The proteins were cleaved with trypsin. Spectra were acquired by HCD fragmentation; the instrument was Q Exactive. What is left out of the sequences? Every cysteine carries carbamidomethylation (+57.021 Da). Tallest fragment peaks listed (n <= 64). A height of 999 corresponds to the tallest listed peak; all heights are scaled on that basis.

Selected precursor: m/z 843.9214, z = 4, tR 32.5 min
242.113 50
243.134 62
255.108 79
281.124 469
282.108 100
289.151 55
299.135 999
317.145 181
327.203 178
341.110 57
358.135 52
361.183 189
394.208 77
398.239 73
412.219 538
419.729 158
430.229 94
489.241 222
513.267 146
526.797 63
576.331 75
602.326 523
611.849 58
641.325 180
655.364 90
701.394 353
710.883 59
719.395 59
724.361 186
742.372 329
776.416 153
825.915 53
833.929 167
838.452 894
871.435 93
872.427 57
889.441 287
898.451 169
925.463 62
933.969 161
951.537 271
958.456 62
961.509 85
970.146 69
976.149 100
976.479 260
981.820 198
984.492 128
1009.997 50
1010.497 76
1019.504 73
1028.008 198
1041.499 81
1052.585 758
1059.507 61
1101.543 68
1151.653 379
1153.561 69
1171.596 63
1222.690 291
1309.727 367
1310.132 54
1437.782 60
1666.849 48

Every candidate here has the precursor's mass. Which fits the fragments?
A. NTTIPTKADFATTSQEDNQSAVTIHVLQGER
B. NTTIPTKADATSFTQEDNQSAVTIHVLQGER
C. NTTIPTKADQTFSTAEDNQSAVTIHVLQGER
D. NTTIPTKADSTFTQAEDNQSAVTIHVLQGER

C, sequence NTTIPTKADQTFSTAEDNQSAVTIHVLQGER. Matched fragment ions of the b and y series: 25 for A, 25 for B, 29 for C and 26 for D.

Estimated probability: 99%
Annotation: 289.151: a3; 299.135: b3-H2O; 317.145: b3; 327.203: int(PTK); 358.135: int(DNQ); 361.183: y3; 398.239: int(PTKA); 412.219: b4-H2O; 419.729: y7++; 430.229: b4; 489.241: y4; 513.267: int(PTKAD); 526.797: y9++; 576.331: y10++; 602.326: y5; 611.849: y11++; 641.325: int(PTKADQ); 655.364: y12++; 701.394: y6; 710.883: y13-NH3++; 719.395: y13++; 776.416: y14++; 833.929: y15++; 838.452: y7; 889.441: y16-H2O++; 898.451: y16++; 925.463: b9-NH3; 933.969: y17++; 951.537: y8; 981.820: y27+++; 984.492: y18++; 1028.008: y19++; 1052.585: y9; 1101.543: y20++; 1151.653: y10; 1171.596: b11; 1222.690: y11; 1309.727: y12; 1437.782: y13; 1666.849: y15